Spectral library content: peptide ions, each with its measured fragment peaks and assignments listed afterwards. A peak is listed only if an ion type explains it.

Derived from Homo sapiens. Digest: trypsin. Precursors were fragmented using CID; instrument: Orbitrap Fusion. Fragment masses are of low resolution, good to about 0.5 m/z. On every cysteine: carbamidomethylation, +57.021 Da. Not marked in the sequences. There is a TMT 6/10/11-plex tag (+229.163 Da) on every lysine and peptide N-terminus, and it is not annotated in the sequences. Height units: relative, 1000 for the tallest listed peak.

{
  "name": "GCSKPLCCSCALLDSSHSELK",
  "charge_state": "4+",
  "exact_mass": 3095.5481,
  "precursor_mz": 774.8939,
  "peaks": [[376.30,174,"y1"],[421.92,127,"y5^2"],[489.34,227,"y2"],[490.39,87,"y2 13C"],[508.98,119,"y7^2"],[551.53,160,"b6^2"],[600.48,48,"y3-H2O"],[618.51,279,"y3"],[705.61,728,"y4"],[711.58,103,"b8^2"],[798.31,106,"b17^3"],[827.29,311,"b18^3"],[834.77,141,"b10^2"],[842.43,106,"y5"],[843.63,52,"y5 13C"],[870.71,756,"b11^2"],[907.96,177,"b20^3"],[927.16,503,"b12^2"],[1041.39,1000,"b14^2"],[1084.58,214,"b15^2 or b6-NH3"],[1119.11,332,"b16-H2O^2"],[1128.23,266,"b16^2"]]
}
Chance of being right: 0.99

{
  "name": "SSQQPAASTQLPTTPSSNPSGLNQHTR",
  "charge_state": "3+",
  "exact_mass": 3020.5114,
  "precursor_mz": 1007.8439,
  "peaks": [[450.27,200,"b7^2"],[505.55,107,"y9^2"],[532.34,74,"b3"],[649.52,57,"y12^2"],[655.32,165,"y5"],[660.33,507,"b4"],[697.71,226,"y13^2"],[748.38,182,"y14^2"],[805.58,87,"b14-H2O^2"],[825.29,91,"y7"],[828.12,186,"b6"],[829.02,66,"b6 13C"],[838.50,159,"y16-H2O^2"],[847.45,848,"y16^2"],[871.35,63,"a7"],[894.73,77,"y17-H2O^2"],[899.24,308,"b7"],[900.27,129,"b7 13C"],[903.91,201,"y17^2"],[959.11,83,"y18-H2O^2"],[967.80,85,"y18^2"],[986.24,269,"b8"],[1087.24,60,"b9"],[1123.28,82,"y10"],[1215.35,279,"b10"],[1216.33,80,"b10 13C"],[1311.69,64,"b11-NH3"],[1328.51,1000,"b11"],[1329.46,386,"b11 13C"],[1377.47,60,"y13-NH3"],[1394.60,770,"y13"],[1395.58,401,"y13 13C"],[1424.05,65,"b26^2"],[1495.79,66,"y14"],[1526.87,66,"b13"],[1627.90,199,"b14"],[1628.87,70,"b14 13C"],[1693.96,778,"y16"],[1694.89,361,"y16 13C"]]
}
Chance of being right: 0.99

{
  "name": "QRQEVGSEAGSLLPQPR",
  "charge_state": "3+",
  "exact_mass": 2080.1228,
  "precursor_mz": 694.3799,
  "peaks": [[386.52,319,"b4^2"],[497.54,686,"y4"],[572.49,676,"b8^2"],[577.79,294,"y11^2"],[607.99,441,"b9^2"],[610.32,397,"y5"],[636.21,190,"b10^2"],[671.00,358,"b11-H2O^2"],[679.69,1000,"b11^2"],[723.35,156,"y6"],[727.43,204,"b12-H2O^2"],[736.50,502,"b12^2"],[793.01,589,"b13^2"],[810.35,130,"y7"],[867.34,435,"y8"],[938.61,357,"y9"],[945.06,335,"b16-H2O^2"]]
}
Chance of being right: 0.99

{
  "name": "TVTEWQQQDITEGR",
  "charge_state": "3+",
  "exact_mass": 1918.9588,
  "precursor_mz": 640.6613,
  "peaks": [[232.18,144,"y2"],[361.27,236,"y3"],[409.92,178,"y7^2"],[462.28,938,"y4"],[463.31,238,"y4 13C"],[473.67,169,"y8^2"],[531.44,148,"b3"],[538.05,248,"y9^2"],[551.78,291,"b7^2"],[575.35,285,"y5"],[615.69,288,"b8^2"],[630.77,207,"y10^2"],[660.32,1000,"b4"],[661.38,362,"b4 13C"],[673.68,871,"b9^2"],[690.31,720,"y6"],[691.34,276,"y6 13C"],[730.29,924,"b10^2"],[780.81,597,"b11^2"],[818.28,383,"y7"],[819.22,182,"y7 13C"],[846.30,472,"b5"],[847.33,202,"b5 13C"],[873.67,131,"b13^2"],[946.21,340,"y8"],[947.28,196,"y8 13C"],[974.22,315,"b6"]]
}
Chance of being right: 0.99

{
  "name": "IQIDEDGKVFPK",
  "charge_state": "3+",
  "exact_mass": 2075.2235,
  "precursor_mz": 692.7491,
  "peaks": [[376.30,194,"y1"],[473.30,224,"y2"],[567.53,1000,"y6^2"],[615.88,894,"y7-H2O^2"],[624.97,89,"y7^2"],[679.40,168,"b8^2"],[699.31,90,"b4"],[802.43,204,"b10^2"],[943.33,324,"b6"],[944.42,73,"b6 13C"]]
}
Chance of being right: 0.99